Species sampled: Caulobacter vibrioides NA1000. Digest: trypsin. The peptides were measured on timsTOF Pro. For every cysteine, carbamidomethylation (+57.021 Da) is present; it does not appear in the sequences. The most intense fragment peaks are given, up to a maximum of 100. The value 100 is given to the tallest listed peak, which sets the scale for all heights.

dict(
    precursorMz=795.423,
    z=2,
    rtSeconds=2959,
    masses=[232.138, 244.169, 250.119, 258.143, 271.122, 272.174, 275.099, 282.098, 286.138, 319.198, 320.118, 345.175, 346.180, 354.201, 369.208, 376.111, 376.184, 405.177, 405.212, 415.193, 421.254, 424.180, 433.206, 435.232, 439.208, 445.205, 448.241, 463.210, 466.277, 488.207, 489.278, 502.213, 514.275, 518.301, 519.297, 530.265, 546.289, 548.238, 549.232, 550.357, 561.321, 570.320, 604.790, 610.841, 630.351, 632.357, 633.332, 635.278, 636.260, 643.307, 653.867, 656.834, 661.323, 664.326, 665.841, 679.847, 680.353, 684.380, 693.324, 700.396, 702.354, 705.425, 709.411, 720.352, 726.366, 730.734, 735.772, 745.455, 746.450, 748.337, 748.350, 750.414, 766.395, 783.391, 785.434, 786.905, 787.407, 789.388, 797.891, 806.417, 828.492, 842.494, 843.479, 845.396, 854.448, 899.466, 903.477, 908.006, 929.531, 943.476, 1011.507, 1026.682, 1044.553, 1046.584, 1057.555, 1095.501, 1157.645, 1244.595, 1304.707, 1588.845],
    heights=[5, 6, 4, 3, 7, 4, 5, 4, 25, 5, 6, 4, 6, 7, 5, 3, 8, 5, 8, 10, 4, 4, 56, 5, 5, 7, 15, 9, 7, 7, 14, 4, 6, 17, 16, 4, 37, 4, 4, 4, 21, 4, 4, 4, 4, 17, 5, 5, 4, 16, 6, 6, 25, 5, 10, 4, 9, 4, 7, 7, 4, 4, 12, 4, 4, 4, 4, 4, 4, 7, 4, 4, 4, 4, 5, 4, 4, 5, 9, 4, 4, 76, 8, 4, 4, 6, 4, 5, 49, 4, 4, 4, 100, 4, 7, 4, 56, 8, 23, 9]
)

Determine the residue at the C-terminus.
K, lysine.

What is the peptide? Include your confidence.
GDIFLDSPLAIEATK (very strong, 99%)

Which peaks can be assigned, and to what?
258.14: a3
286.14: b3
319.20: y3
376.18: internal-DIF
405.21: a4
415.19: b4-H2O
433.21: b4
448.24: y4
514.28: y10-NH3 2+
546.29: b5
561.32: y5
570.32: y11-H2O 2+
632.36: y6
643.31: b6-H2O
661.32: b6
700.40: y13-H2O 2+
709.41: y13 2+
720.35: a7
745.46: y7
748.35: b7
786.91: precursor-NH3 2+
787.41: precursor-NH3 2+ isotope
842.49: y8
845.40: b8
929.53: y9
1011.51: b10-H2O
1044.55: y10
1157.65: y11
1304.71: y12

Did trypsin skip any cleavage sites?
No, none.

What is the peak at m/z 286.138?
The peak at m/z 286.138 is assigned to b3, which represents the first 3 residues (GDI), charge 1+.

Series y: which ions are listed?
y3, y4, y5, y6, y7, y8, y9, y10, y11, y12 and y13.

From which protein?
Metallo-beta-lactamase protein (CCNA_00854, A0A0H3C7Z2), residues 276 to 290.